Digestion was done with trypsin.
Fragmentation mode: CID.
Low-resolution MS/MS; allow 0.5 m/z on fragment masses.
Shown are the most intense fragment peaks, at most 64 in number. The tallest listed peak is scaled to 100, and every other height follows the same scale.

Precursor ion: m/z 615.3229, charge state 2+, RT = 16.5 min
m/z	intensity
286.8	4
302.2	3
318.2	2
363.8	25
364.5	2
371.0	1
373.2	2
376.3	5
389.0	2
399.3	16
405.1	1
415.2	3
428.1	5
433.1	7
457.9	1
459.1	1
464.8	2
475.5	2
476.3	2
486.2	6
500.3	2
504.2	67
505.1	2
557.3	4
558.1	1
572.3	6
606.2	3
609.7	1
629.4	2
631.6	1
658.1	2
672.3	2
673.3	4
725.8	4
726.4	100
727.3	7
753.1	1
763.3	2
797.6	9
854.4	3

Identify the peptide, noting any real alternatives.
DDAMAPGPVK(+229.16)
Certainty: very strong, 99%

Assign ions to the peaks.
b(3) (302.2), y(5)^2 (363.8), y(1) (376.3), y(6)^2 (399.3), b(4)-18 (415.2), b(4) (433.1), y(7)^2 (464.8), b(5)-18 (486.2), b(5) (504.2), b(5) 13C (505.1), y(3) (572.3), y(4) (629.4), y(5) (726.4), y(6) (797.6), b(9) (854.4)

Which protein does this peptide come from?
Protein diaphanous homolog 1 (Diaph1, O08808, Mus musculus), residues 1223 to 1232.

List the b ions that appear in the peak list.
b3, b4, b5 and b9.